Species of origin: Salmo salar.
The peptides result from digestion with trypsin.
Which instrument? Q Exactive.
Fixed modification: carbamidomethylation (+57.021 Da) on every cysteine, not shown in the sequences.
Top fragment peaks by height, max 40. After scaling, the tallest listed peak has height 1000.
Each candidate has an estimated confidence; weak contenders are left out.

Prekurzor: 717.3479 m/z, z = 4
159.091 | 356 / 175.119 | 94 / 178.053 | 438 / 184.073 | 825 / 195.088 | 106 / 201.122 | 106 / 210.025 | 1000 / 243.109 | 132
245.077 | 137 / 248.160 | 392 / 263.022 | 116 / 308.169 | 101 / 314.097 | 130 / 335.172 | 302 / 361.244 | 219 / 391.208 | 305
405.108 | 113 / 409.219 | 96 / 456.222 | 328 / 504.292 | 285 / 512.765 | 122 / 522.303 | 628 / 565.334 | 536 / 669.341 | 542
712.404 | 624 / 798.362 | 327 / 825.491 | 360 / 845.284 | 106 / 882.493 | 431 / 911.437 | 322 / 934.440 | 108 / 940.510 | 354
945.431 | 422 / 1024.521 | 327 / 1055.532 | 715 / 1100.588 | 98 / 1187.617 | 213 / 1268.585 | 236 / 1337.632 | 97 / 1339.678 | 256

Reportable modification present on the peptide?
Reportable modification: yes; oxidation on M6.

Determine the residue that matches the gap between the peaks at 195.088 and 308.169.
The residue matching the gap of 113.081 is leucine or isoleucine (L/I), residue mass 113.084.

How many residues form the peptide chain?
Residue count: 25.

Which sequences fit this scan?
HGITIM[Oxidation]NQIDECVGNLDDLFGFLTK
Confidence in the match: firm, 99%

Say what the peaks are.
195.088 b2
243.109 internal-NQ
245.077 internal-DE
248.160 y2
308.169 b3
335.172 b6(2+)
361.244 y3
391.208 b4-H2O
405.108 internal-DEC
409.219 b4
456.222 b8(2+)
504.292 b5-H2O
512.765 b9(2+)
522.303 b5
565.334 y5
669.341 b6
712.404 y6
825.491 y7
911.437 b8
940.510 y8
1024.521 b9
1055.532 y9
1268.585 b11
1339.678 y12

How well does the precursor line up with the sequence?
Theory gives m/z 717.3492; the error is then -1.8 ppm.

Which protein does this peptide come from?
Alpha-globin (Q91990), residues 60 to 84.

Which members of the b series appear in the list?
b2, b3, b4, b5, b6, b8, b9 and b11.